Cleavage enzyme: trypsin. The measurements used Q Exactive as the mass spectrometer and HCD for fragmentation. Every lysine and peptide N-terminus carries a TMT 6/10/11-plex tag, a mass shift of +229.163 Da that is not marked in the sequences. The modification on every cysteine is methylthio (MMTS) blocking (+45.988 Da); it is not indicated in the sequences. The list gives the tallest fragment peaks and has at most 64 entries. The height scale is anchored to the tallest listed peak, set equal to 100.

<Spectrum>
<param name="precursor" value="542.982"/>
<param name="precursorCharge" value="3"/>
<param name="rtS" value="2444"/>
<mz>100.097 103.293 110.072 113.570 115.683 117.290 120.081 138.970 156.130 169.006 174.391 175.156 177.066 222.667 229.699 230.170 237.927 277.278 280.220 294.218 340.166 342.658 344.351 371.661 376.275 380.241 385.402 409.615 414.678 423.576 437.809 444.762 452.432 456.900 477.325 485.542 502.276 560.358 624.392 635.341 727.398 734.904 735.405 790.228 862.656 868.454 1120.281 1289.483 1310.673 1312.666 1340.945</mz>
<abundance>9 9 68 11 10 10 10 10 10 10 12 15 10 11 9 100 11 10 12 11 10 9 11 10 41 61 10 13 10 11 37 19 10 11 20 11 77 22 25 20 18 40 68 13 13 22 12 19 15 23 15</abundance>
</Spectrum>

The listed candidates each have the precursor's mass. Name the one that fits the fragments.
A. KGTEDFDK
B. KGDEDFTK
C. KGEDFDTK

Select B (KGDEDFTK).

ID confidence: 99%
Fragment annotation: {"y1": 376.275, "y2": 477.325, "y3": 624.392, "y5": 868.454, "b1 2+": 294.218, "b3 2+": 380.241, "b4 2+": 444.762, "b5 2+": 502.276, "Imm-F": 120.081, "whole tag": 230.170}